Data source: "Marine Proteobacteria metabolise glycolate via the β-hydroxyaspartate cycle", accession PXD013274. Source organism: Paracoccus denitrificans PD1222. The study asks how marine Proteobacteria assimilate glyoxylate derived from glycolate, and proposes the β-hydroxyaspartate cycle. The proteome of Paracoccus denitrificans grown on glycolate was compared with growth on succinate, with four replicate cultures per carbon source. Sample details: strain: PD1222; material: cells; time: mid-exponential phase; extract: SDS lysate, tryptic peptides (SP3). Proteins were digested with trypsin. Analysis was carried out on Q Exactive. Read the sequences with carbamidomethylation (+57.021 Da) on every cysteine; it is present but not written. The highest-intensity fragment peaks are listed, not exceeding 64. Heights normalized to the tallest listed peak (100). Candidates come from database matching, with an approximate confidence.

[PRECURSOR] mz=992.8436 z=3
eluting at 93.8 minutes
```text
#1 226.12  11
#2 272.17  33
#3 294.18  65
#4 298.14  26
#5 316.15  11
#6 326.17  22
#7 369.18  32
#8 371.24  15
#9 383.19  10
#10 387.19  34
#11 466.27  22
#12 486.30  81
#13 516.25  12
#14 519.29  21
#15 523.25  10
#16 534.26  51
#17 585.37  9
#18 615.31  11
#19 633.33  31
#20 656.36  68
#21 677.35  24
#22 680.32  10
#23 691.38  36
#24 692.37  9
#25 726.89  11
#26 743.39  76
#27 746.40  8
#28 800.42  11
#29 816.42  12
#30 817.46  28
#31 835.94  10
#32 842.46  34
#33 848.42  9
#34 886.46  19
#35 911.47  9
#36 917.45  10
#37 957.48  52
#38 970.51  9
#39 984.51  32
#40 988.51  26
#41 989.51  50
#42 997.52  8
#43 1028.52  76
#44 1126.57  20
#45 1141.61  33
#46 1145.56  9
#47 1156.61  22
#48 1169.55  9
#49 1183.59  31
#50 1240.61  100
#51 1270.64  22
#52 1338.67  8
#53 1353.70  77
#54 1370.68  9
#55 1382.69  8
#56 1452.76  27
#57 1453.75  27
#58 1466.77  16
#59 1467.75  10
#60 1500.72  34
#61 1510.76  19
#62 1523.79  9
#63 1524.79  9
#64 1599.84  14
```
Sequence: ATPPVPQPEAPAPEAGPVEIADVSPGMVPR
Probability: 99%
Calculated mass: 2975.5063 Da | Mass error: +0.9 ppm | Matched intensity: 47% | Cleavages seen: 15 of 29 | From protein: HemY domain protein (Pden_1995, A1B3J3) | Organism: Paracoccus denitrificans | Observed mass: 2975.509 Da | Order taken from the database: A1-Q7, P8-A10, P11-A12, P13-E14, P17-V18, P25-M27, P29-R30
Fragment assignments:
int. AGP: 226.12
y2: 272.17
int. PPV: 294.18
int. PEA: 298.14
int. PVE: 326.17
int. EAPA: 369.18
y3: 371.24
int. GPVE: 383.19
int. PPVPQ: 519.29
int. PQPEA: 523.25
y6: 656.36
b7: 691.38
y7: 743.39
y8: 842.46
y9: 957.48
b10-H2O: 970.51
b10: 988.51
y10: 1028.52
y11: 1141.61
b12: 1156.61
y12: 1270.64
b14: 1382.69
b15: 1453.75
y14: 1466.77
b16: 1510.76
y15: 1523.79
y15 13C: 1524.79
Another precursor seems to contribute: DVTAFVLGGHGDTMVPLTR/2 at m/z 993.51, with b3 316.15, b4 387.19, y4 486.30, b5 534.26, y5 585.37, b6 633.33, b7 746.40, y7 817.46, y9 989.51, b10 997.52, y10 1126.57, b12 1169.55, y11 1183.59, y12 1240.61, y13 1353.70, y14 1452.76, b15 1500.72, y15 1599.84